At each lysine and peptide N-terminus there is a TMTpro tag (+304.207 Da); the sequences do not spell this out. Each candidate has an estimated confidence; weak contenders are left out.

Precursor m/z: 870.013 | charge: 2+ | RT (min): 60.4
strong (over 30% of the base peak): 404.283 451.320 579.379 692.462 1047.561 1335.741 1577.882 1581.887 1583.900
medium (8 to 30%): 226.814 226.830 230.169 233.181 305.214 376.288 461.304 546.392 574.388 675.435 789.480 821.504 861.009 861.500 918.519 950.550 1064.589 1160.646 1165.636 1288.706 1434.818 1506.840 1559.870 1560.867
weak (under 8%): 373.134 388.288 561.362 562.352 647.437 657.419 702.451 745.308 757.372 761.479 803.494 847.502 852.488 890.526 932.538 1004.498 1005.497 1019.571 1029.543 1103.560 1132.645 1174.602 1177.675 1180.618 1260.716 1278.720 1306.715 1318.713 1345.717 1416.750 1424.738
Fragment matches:
  404.283 b1
  451.320 y1
  1047.561 b7
  1335.741 y9
  692.462 y3
  579.379 y2
  861.500 precursor-NH3++
  574.388 b3
  1160.646 b8
  1288.706 b9
  376.288 a1
  305.214 cleaved tag
  821.504 y4
  461.304 b2
  918.519 b6
  1165.636 y7
  675.435 b4
  1064.589 y6
  861.009 precursor-H2O++
  789.480 b5
  950.550 y5
  546.392 a3
  562.352 y2-NH3
  1278.720 y8
  890.526 a6
  1019.571 a7
  1260.716 y8-H2O
  657.419 b4-H2O
  932.538 y5-H2O
  1132.645 a8
  1318.713 y9-NH3
  647.437 a4
  373.134 internal NEE
  761.479 a5
  1029.543 b7-H2O
  803.494 y4-H2O
Best match: VGLTNEELQK (prob. 99%)
Modifications: only the fixed ones | Chemical formula: C64[13C]14H133N15[15N]4O24 | Calculated mass: 1738.0122 Da | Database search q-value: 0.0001 | Stretches of unproven order: none

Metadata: Proteins were proteolysed with trypsin. The mass spectrometer used for acquisition was Orbitrap Fusion Lumos.